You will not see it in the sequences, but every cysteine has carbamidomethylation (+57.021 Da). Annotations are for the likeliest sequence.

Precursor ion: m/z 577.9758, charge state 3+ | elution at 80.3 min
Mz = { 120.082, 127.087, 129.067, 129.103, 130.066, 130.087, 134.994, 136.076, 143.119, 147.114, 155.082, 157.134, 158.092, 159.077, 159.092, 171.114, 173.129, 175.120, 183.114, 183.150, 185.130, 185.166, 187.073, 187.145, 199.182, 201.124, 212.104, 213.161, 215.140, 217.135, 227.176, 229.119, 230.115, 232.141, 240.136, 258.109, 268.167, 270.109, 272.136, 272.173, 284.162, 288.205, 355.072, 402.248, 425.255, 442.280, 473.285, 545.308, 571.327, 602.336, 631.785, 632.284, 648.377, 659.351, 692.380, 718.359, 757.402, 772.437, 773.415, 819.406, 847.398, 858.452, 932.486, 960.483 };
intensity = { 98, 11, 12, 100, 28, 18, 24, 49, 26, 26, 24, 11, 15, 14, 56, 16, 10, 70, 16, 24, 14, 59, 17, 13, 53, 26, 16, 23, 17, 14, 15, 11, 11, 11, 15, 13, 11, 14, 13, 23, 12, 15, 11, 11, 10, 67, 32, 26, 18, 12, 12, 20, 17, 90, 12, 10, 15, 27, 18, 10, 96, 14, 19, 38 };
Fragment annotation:
y1 +R: 175.120
y3 +LN: 402.248
y4 +A: 473.285
y6 +GE: 659.351
y7 +I: 772.437
b2 +AV: 171.114
b6: 718.359
b7 +E: 847.398
b8 +I: 960.483
y1-17: 158.092
y2-17: 272.136
a2: 143.119
a7: 819.406
a8: 932.486
int GEA: 258.109
imm(F): 120.082
Candidates, best first:
1. AVERDFEIIGEALNR [high, 99%]
Explained intensity: 35%; Bond coverage: 8 of 14; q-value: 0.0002; Measured neutral mass: 1730.906 Da
Probably mixed in: VISTIQTGATWEPLGR/3 at m/z 576.98, with b2 213.161, y2 232.141, y4 442.280, y5 571.327, y6 757.402, y7 858.452

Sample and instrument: Species listed for the study: Candidatus Kuenenia stuttgartensis and Candidatus Brocadia sapporoensis. Sample details: material: enrichment culture biomass. Enzyme: trypsin. Fragmentation was carried out by HCD, with Q Exactive as the instrument.